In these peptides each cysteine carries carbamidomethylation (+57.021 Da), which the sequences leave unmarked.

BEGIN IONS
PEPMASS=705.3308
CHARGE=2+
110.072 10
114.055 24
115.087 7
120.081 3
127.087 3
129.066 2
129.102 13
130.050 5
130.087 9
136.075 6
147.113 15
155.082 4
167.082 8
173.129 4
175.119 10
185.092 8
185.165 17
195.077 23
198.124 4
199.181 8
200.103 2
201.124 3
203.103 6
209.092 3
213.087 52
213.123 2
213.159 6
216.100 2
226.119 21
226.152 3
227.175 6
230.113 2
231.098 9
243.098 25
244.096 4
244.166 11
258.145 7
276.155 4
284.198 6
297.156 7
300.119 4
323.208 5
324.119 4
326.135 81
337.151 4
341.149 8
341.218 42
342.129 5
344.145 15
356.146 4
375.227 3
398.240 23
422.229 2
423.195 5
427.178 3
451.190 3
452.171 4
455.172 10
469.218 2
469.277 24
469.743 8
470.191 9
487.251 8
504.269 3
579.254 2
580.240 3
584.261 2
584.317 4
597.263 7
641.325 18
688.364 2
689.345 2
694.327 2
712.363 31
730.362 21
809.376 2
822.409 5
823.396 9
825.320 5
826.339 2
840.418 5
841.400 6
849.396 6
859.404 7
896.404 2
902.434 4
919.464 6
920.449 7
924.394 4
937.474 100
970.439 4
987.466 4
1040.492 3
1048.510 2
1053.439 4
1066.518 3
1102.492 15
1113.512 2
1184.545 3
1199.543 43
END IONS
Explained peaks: y1+ = 147.113 | y2+ = 244.166 | y3+ = 341.218 | y4+ = 398.240 | y5+ = 469.277 | y7+ = 641.325 | y8+ = 712.363 | y9+ = 840.418 | y10+ = 937.474 | y11+ = 1066.518 | b1+ = 114.055 | b2+ = 243.098 | b3+ = 344.145 | y1-H2O+ = 129.102 | y1-NH3+ = 130.087 | y3-H2O+ = 323.208 | y9-H2O+ = 822.409 | y9-NH3+ = 823.396 | y10-H2O+ = 919.464 | y10-NH3+ = 920.449 | y11-H2O+ = 1048.510 | b3-H2O+ = 326.135 | GP-CO internal = 127.087 | AG internal = 129.066 | GP internal = 155.082 | PQ-CO internal = 198.124 | QA internal = 200.103 | ET-CO internal = 203.103 | ET-H2O internal = 213.087 | PQ internal = 226.119 | ET internal = 231.098 | PQA internal = 297.156
Shortlist:
1. [Acetyl]-AETEPQAGDAGPPK (prob. 0.99)
Mods: acetylation on the N-terminus; Mass error: +0.0 ppm; Matched intensity: 59%; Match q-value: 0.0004; Order not fixed by the main ion series: G8-D9

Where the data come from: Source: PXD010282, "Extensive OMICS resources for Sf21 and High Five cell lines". Species listed for the study: Spodoptera frugiperda and Trichoplusia ni. Protease for the digest: trypsin. Note that fragments of known charge are reported as if singly charged.